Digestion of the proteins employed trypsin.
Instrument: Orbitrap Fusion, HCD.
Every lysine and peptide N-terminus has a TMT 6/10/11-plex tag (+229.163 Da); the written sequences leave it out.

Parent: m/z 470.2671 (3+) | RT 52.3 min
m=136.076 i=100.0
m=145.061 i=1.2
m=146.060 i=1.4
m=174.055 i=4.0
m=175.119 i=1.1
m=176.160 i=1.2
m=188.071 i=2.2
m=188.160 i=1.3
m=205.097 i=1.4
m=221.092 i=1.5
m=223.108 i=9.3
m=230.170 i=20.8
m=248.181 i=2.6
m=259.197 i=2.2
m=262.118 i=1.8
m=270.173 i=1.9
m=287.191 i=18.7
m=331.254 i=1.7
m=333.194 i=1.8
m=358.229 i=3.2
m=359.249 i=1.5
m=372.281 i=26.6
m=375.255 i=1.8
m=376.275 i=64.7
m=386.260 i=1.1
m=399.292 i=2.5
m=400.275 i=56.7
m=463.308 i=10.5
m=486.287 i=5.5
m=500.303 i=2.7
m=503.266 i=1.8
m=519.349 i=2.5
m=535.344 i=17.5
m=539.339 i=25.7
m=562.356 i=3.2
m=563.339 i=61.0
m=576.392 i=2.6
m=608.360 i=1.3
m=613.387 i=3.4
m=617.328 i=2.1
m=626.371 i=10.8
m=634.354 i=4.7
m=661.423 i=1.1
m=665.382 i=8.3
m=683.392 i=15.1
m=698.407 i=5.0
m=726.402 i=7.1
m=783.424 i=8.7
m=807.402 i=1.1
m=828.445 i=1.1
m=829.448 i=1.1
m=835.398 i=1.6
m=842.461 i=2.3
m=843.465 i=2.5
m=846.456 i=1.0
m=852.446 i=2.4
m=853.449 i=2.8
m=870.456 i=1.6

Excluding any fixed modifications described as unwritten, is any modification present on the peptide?
No, nothing to report.

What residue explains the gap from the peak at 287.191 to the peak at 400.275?
The spacing comes out at 113.084. That corresponds to leucine or isoleucine (L/I), residue mass 113.084.

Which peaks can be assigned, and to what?
136.076: immonium Y, 145.061: internal GS, 221.092: internal YG, 230.170: tag ion, 259.197: a1, 270.173: y2^2, 287.191: b1, 333.194: y4-H2O^2, 359.249: y1-NH3, 372.281: a2, 376.275: y1, 400.275: b2, 535.344: a3, 539.339: y2, 563.339: b3, 608.360: y3-H2O, 626.371: y3, 665.382: y4-H2O, 683.392: y4, 698.407: a4, 726.402: b4, 783.424: b5, 828.445: y5-H2O, 842.461: a6, 846.456: y5, 852.446: b6-H2O, 870.456: b6

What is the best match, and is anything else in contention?
1) GIYYGSYK | 99%

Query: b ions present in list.
b1, b2, b3, b4, b5 and b6.